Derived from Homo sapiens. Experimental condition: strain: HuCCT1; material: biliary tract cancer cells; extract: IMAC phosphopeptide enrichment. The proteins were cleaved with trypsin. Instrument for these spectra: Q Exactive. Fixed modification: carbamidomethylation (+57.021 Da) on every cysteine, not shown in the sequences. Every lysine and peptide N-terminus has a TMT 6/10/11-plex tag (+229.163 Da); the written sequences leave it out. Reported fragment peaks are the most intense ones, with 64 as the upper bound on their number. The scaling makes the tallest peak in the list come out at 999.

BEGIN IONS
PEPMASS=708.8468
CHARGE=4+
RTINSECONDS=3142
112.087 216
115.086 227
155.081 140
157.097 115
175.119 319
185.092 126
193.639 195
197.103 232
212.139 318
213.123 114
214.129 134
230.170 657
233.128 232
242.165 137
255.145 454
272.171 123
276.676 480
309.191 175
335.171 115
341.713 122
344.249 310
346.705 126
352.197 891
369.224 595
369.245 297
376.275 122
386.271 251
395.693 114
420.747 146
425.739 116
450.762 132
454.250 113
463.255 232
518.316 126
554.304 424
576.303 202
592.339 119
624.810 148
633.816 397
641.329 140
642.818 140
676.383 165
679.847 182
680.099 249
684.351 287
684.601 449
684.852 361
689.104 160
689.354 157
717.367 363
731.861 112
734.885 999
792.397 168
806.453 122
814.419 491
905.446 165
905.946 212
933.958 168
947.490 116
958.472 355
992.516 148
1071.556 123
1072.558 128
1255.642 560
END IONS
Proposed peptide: RPS(ph)GTGTGPEDGRPSLGSPYGQPPR (confidence 90%); RPSGT(ph)GTGPEDGRPSLGSPYGQPPR (confidence 5%)
Calculated monoisotopic mass: 2831.3555 Da | Precursor mass error: +0.9 ppm | Intensity explained: 69% | Bonds covered: 15 of 24 | Protein match: PDZ and LIM domain protein 4 (PDLIM4, P50479) | Protein positions: 118-142 | Measured neutral mass: 2831.358 Da
Assigned peaks, taking the likeliest candidate:
112.087 immonium R-NH3
155.081 int(GP)
157.097 int(PS-CO)
175.119 y(1)
185.092 int(PS)
193.639 b(1)^2
214.129 int(GR)
230.170 tag ion
242.165 b(2)^2
255.145 y(2)-NH3
272.171 y(2)
276.676 b(3)-H3PO4^2
352.197 y(3)-NH3
369.224 y(3)
386.271 b(1)
395.693 b(5)-H2O^2
463.255 b(8)-H3PO4^2
554.304 y(5)
576.303 b(10)-H3PO4^2
633.816 b(11)-H3PO4^2
684.351 prec-H3PO4^4
684.601 prec-H3PO4^4 M+1
684.852 prec-H3PO4^4 M+2
717.367 y(6)
734.885 y(14)^2
792.397 y(15)^2
814.419 y(7)
905.446 y(17)^2
905.946 y(17)^2 M+1
933.958 y(18)^2
958.472 y(9)
1071.556 y(10)
1072.558 y(10) M+1
1255.642 y(12)